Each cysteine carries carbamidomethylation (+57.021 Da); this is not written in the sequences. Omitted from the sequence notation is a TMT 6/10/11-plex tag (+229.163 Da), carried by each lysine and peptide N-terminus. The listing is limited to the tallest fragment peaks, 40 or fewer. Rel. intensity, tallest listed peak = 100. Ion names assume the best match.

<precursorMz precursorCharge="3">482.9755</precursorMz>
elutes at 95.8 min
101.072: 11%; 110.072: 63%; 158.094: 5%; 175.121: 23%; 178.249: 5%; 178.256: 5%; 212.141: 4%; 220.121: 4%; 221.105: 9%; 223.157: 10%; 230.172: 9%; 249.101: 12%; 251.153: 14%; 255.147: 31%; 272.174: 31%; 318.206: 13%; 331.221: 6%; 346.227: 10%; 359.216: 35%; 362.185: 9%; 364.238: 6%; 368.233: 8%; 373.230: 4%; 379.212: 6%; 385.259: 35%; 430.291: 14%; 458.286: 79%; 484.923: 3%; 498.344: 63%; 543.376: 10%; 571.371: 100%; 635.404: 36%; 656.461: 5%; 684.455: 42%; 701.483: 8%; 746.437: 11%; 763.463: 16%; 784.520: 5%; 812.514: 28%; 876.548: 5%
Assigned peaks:
175.121,y1 +R
272.174,y2 +P
385.259,y3 +L
498.344,y4 +L
635.404,y5 +H
318.206,y5^2
763.463,y6 +Q
876.548,y7 +L
359.216,b1 +E
458.286,b2 +V
571.371,b3 +L
684.455,b4 +L
812.514,b5 +Q
158.094,y1-NH3
255.147,y2-NH3
368.233,y3-NH3
746.437,y6-NH3
331.221,a1
430.291,a2
543.376,a3
656.461,a4
784.520,a5
223.157,internal HL-CO
251.153,internal HL
364.238,internal HLL
379.212,internal LQH
101.072,imm Q
110.072,imm H
230.172,intact tag
Best candidate: EVLLQHLLPR (0.99)
Modifications: only the fixed ones; Formula: C64[13C]4H116N17[15N]O16; Calculated monoisotopic mass: 1445.8921 Da; Mass error: +8.7 ppm; Backbone bonds with an ion: 9 of 9; Protein: o-succinylbenzoate synthase (menC, B8FTZ2); Taxon: Desulfitobacterium hafniense; Neutral mass: 1445.905 Da

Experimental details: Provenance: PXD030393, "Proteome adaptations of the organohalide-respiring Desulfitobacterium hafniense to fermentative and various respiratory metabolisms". Sample from Desulfitobacterium hafniense DCB-2. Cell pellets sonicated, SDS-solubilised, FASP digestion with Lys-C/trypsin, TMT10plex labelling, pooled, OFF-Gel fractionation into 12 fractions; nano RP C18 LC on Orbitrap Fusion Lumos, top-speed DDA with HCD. Experimental condition: strain: DCB-2; material: cells; extract: OFF-Gel peptide fraction; fraction: 09. The enzyme used for digestion was trypsin. Setup: Orbitrap Fusion Lumos, HCD.